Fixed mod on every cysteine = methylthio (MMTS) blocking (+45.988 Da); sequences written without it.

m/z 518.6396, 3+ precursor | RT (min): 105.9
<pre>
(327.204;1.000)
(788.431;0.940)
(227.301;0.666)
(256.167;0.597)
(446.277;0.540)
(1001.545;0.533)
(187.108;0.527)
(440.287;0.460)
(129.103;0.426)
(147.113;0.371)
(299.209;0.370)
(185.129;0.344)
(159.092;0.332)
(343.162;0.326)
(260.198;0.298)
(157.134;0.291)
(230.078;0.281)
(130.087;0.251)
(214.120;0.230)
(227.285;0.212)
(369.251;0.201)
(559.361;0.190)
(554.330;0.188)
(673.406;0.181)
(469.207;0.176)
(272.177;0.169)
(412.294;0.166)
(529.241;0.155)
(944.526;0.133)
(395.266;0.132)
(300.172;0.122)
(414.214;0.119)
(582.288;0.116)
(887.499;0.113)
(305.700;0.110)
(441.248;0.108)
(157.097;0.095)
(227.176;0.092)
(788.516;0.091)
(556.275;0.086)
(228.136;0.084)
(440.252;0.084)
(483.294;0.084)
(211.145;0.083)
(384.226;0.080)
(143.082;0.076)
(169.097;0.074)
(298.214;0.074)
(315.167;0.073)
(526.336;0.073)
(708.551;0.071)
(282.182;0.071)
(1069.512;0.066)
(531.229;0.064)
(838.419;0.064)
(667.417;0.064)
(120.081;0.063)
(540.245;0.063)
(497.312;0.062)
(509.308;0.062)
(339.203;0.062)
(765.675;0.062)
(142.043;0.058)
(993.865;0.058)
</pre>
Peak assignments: {"y1-H2O": 129.103, "y1-NH3": 130.087, "internal-AA": 143.082, "y1": 147.113, "internal-GV": 157.097, "a2": 157.134, "imm. W": 159.092, "b2": 185.129, "internal-AAA": 214.120, "internal-IL": 227.176, "internal-NI": 228.136, "internal-DN": 230.078, "b3": 256.167, "y2": 260.198, "internal-IW-CO": 272.177, "internal-AIL": 298.214, "a4": 299.209, "internal-IW": 300.172, "b4": 327.204, "internal-DNI": 343.162, "internal-AAIL": 369.251, "a5": 412.294, "internal-NIW": 414.214, "b5": 440.287, "y3": 446.277, "internal-DNIW": 529.241, "y4": 559.361, "b8": 667.417, "y5": 673.406, "y6": 788.431, "y7": 887.499, "y8": 944.526, "y9": 1001.545}
Peptide call: LAAAILGGVDNIWIK (confidence 99%)
Elemental formula: C73H120N18O19 | Calculated mass: 1552.8977 Da | Mass error: -0.5 ppm | Bonds covered: 13 of 14 | Observed mass: 1552.897 Da

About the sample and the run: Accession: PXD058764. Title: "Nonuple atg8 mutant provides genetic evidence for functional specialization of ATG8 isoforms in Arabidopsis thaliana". The specimen is from Arabidopsis thaliana. Conditions of this sample: strain: Col-0; material: seedlings, 7-day-old; extract: streptavidin pull-down of biotinylated proteins, on-bead trypsin digest. The sample was digested using trypsin. Setup: Orbitrap Exploris 480, HCD.